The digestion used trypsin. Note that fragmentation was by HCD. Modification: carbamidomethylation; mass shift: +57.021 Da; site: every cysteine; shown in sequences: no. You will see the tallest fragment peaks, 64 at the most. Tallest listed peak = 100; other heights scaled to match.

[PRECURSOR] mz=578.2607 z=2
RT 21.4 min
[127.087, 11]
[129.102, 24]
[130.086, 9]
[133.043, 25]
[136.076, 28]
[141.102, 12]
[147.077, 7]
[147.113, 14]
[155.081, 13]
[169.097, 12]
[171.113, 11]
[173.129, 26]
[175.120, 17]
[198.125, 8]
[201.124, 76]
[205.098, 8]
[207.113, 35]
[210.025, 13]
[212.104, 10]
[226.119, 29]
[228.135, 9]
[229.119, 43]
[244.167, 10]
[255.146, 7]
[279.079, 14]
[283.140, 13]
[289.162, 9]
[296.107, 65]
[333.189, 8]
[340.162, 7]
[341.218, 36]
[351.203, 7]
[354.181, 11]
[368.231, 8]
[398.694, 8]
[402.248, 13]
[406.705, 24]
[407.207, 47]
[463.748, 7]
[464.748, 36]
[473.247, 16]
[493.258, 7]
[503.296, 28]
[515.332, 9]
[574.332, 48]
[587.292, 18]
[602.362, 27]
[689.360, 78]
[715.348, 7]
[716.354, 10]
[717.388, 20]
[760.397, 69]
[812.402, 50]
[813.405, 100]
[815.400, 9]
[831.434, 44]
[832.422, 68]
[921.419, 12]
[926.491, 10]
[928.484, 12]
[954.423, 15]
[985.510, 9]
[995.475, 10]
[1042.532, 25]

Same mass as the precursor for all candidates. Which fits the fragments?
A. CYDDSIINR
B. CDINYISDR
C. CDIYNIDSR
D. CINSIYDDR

Candidate A.

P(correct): 0.99
What each peak is: a1 (133.043) | Imm-Y (136.076) | y1 (175.120) | y2 (289.162) | a2 (296.107) | IIN internal (341.218) | y3 (402.248) | y4 (515.332) | y5 (602.362) | y6 (717.388) | y7-NH3 (815.400) | y7 (832.422) | y8 (995.475)
Looks chimeric with: DILPQNPSNR, 2+, precursor 577.30. Ions: b2 (229.119) | y4 (473.247) | y5 (587.292) | y6 (715.348) | y7 (812.402)